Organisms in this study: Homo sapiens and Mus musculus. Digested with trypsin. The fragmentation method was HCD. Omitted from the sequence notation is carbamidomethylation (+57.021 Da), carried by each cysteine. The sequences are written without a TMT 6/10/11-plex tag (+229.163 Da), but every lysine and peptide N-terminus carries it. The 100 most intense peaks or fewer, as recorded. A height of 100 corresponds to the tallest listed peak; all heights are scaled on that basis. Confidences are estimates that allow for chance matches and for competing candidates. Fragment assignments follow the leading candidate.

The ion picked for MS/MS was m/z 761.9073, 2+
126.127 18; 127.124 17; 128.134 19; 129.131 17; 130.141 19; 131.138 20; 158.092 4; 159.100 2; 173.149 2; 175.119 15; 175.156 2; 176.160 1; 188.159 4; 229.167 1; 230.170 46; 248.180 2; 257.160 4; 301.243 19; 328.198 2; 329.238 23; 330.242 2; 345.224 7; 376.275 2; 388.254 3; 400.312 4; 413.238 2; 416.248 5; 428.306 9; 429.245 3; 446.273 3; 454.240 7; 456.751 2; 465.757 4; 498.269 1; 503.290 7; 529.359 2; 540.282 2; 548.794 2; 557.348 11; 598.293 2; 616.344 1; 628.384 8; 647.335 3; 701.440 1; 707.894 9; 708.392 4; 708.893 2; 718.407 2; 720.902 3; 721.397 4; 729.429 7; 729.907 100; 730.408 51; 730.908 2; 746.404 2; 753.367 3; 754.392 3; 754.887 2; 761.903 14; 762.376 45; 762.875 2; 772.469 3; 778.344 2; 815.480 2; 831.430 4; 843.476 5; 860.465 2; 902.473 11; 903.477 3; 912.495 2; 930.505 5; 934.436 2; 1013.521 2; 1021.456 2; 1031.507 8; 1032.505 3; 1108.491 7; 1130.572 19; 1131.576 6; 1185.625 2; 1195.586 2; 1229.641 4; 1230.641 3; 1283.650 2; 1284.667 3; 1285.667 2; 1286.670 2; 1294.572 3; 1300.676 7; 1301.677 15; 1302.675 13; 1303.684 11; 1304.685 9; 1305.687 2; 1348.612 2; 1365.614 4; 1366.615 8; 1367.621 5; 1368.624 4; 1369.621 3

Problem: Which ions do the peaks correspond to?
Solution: 729.907 is prec-CH4SO^2, 730.408 is prec-CH4SO^2 isotope, 230.170 is intact tag, 329.238 is b1, 131.138 is reporter ion, 130.141 is reporter ion, 301.243 is a1, 1130.572 is y11-CH4SO, 128.134 is reporter ion, 126.127 is reporter ion, 127.124 is reporter ion, 129.131 is reporter ion, 175.119 is y1, 761.903 is prec^2, 557.348 is b3, 902.473 is y9-CH4SO, 428.306 is b2, 1031.507 is y10-CH4SO, 628.384 is b4, 345.224 is y3, 729.429 is b5, 1131.576 is y11-CH4SO isotope, 843.476 is b6, 930.505 is b7, 400.312 is a2, 831.430 is y8-CH4SO, 257.160 is y2-NH3, 158.092 is y1-NH3, 446.273 is y4, 429.245 is y4-NH3, 1032.505 is y10-CH4SO isotope, 903.477 is y9-CH4SO isotope, 529.359 is a3, 912.495 is b7-H2O, 1185.625 is b10-CH4SO, 815.480 is a6, 330.242 is b1 isotope, 328.198 is y3-NH3, 730.908 is prec-CH4SO^2 2nd isotope, 616.344 is y6-CH4SO, 701.440 is a5

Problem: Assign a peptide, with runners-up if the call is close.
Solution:
1) VVEATNSM(ox)TAVR (very high, 99%)